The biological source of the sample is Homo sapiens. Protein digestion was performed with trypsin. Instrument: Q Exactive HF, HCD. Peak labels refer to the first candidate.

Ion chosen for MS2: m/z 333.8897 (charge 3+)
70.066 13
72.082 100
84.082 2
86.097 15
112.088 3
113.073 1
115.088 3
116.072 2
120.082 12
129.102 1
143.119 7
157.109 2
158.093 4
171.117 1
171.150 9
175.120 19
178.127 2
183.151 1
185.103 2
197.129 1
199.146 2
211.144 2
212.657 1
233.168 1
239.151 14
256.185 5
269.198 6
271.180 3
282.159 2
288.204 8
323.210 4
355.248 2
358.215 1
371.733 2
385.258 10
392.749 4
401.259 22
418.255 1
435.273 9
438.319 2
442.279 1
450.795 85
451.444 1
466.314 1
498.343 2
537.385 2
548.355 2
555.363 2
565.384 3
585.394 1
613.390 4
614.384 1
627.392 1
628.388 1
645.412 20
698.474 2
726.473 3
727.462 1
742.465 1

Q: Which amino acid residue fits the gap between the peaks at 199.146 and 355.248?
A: The two peaks differ by 156.102; this matches arginine (R), residue mass 156.101.

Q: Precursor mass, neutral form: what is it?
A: Mass (neutral) 998.647 Da, computed as (m/z − 1.00728) × 3.

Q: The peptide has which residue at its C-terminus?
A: Arginine (R).

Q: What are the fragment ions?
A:
| m/z | ion |
|---|---|
| 72.082 | V immonium |
| 450.795 | y7 2+ |
| 401.259 | y6 2+ |
| 645.412 | y5 |
| 175.120 | y1 |
| 86.097 | L/I immonium |
| 70.066 | P immonium |
| 120.082 | F immonium |
| 435.273 | y3 |
| 171.150 | a2 |
| 288.204 | y2 |
| 323.210 | y5 2+ |
| 158.093 | y1-NH3 |
| 392.749 | y6-NH3 2+ |
| 112.088 | R-NH3 immonium |
| 271.180 | y2-NH3 |
| 565.384 | b5 |
| 355.248 | b3 |
| 548.355 | y4 |
| 178.127 | b3 2+ |
| 157.109 | y1-H2O |
| 211.144 | int(PL) |
| 199.146 | b2 |
| 442.279 | y7-NH3 2+ |
| 628.388 | y5-NH3 |
| 183.151 | int(PL-CO) |
| 466.314 | int(VRPL) |
| 358.215 | int(PLF) |

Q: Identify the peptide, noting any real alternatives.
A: VVRPLFLR (prob. 0.99)

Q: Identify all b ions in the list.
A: b2, b3 and b5.